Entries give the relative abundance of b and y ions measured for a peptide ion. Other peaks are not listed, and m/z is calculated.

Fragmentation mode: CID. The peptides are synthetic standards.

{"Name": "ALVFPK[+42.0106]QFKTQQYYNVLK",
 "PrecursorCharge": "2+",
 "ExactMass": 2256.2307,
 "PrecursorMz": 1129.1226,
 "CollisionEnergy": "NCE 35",
 "mz": [431.265, 473.308, 528.318, 636.372, 698.424, 780.414, 799.435, 811.440, 826.482, 865.467, 892.972, 913.994, 927.493, 949.994, 973.551, 987.528, 999.528, 1037.062, 1055.552, 1056.070, 1093.604, 1101.646, 1156.600, 1202.693, 1284.695, 1330.752, 1431.763, 1458.810, 1559.822, 1621.874, 1729.927, 1784.937, 1826.980, 1898.980, 1974.048, 1998.048],
 "i": [2, 4, 1, 5, 3, 2, 8, 1, 5, 3, 3, 100, 5, 6, 6, 78, 18, 19, 7, 6, 3, 4, 15, 4, 11, 5, 11, 4, 6, 3, 2, 3, 19, 1, 2, 2],
 "ann": ["b4", "y4", "b5", "y5", "b6", "y12++", "y6", "b13++", "b7", "y13++", "b14++", "y14++", "y7", "b15++", "b8", "y15++", "b16++", "y16++", "y8", "b17++", "y17++", "b9", "y9", "b10", "y10", "b11", "y11", "b12", "y12", "b13", "y13", "b14", "y14", "b15", "y15", "b16"]}

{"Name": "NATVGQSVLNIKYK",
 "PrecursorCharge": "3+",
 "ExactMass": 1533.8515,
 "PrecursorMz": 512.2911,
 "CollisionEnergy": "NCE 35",
 "mz": [186.087, 287.135, 389.745, 482.795, 546.824, 575.335, 624.869, 665.398, 675.393, 710.912, 778.482],
 "i": [7, 3, 2, 2, 1, 18, 24, 1, 100, 5, 1],
 "ann": ["b2", "b3", "y6++", "y8++", "y9++", "y10++", "y11++", "y5", "y12++", "y13++", "y6"]}

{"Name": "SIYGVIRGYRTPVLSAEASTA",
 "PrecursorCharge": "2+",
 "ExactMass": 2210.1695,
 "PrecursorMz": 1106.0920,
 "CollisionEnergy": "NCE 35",
 "mz": [421.208, 520.277, 583.327, 601.822, 633.361, 636.284, 683.354, 711.865, 731.912, 749.368, 788.454, 789.462, 789.915, 831.970, 846.483, 867.489, 895.992, 924.502, 932.010, 945.489, 967.528, 1006.034, 1009.547, 1011.044, 1046.536, 1061.568, 1062.576, 1165.648, 1202.638, 1266.695, 1365.701, 1422.722, 1578.823, 1691.907],
 "i": [3, 2, 5, 3, 1, 1, 2, 2, 6, 2, 7, 17, 8, 4, 5, 16, 4, 5, 100, 9, 7, 8, 20, 19, 8, 43, 12, 8, 6, 7, 8, 29, 5, 2],
 "ann": ["b4", "b5", "b10++", "y12++", "b6", "y7", "y13++", "y14++", "b13++", "y8", "b14++", "b7", "y15++", "b15++", "b8", "b16++", "y17++", "y18++", "b17++", "y10", "b18++", "y19++", "b9", "b19++", "y11", "b20++", "y20++", "b10", "y12", "b11", "y13", "y14", "y15", "y16"]}